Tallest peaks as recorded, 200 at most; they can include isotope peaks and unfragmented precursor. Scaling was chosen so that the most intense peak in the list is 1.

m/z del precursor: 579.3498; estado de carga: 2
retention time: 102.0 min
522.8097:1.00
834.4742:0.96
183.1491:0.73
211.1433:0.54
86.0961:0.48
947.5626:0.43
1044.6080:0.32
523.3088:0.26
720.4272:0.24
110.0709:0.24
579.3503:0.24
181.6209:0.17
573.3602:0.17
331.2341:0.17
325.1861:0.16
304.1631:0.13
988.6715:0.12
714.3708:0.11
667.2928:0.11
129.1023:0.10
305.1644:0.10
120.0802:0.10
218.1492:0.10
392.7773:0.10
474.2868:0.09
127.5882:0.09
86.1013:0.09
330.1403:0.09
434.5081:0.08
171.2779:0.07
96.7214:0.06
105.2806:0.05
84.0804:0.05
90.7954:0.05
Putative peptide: IPINFLELAK [0.99]
Mods: none; Chemical formula: C56H92N12O14; Precursor mass error: -0.5 ppm; Intensity explained: 79%; Bond coverage: 7 of 9; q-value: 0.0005
Fragment assignments:
218.1492: y2
331.2341: y3
573.3602: y5
720.4272: y6
834.4742: y7
947.5626: y8
474.2868: y8++
1044.6080: y9
522.8097: y9++
211.1433: b2
129.1023: y1-H2O
183.1491: a2
579.3503: precursor++
325.1861: PIN internal
84.0804: Imm-K-NH3
86.0961: Imm-L/I
120.0802: Imm-F
523.3088: y9++ isotope

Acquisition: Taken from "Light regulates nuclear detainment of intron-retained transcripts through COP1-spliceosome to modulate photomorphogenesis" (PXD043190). The specimen is from Arabidopsis thaliana. Recorded for this sample: genotype: DCS3 overexpression (HA tag); treatment: immunoprecipitation bait DCS3 (HA tag). For digestion, trypsin was used. Spectra were recorded on Orbitrap Fusion using HCD fragmentation.